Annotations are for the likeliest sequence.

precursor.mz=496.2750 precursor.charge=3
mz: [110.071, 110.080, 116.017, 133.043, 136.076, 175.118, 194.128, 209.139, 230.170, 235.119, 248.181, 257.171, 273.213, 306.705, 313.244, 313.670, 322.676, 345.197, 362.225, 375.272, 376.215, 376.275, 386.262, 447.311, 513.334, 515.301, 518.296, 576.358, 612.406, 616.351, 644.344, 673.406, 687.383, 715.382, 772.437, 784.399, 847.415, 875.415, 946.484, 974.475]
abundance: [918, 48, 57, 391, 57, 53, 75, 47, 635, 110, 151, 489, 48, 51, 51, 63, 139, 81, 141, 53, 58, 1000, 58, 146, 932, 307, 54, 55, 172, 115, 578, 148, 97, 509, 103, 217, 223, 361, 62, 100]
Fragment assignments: 110.071: imm(H); 133.043: imm(C(cam)); 230.170: whole tag; 257.171: y2++; 306.705: y3++; 313.670: b3-H2O++; 322.676: b3++; 345.197: b1; 376.275: y1; 513.334: y2; 515.301: b2; 612.406: y3; 616.351: a3; 644.344: b3; 687.383: a4; 715.382: b4; 772.437: y4; 847.415: a5; 875.415: b5; 946.484: a6; 974.475: b6
Candidates:
* [+229.1629]-DK[+42.0106]EAC[+57.0215]VHK[+229.1629] - 90%
Mods: a TMT 6/10/11-plex tag on the N-terminus, acetylation on K2, carbamidomethylation on C5 and a TMT 6/10/11-plex tag on K8
Molecular formula: C58[13C]8H109N15[15N]2O19S
Precursor mass error: +1.1 ppm
Intensity explained: 82%
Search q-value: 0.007
Source protein: Serotransferrin (TF, P02787)
Taxon: Homo sapiens
Precursor neutral mass: 1485.803 Da

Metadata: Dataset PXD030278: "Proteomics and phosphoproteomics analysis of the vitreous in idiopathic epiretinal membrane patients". Taxon: Homo sapiens. Sample conditions: material: vitreous humor. The digestion used trypsin. How were the spectra acquired? On Orbitrap Exploris 480, using HCD.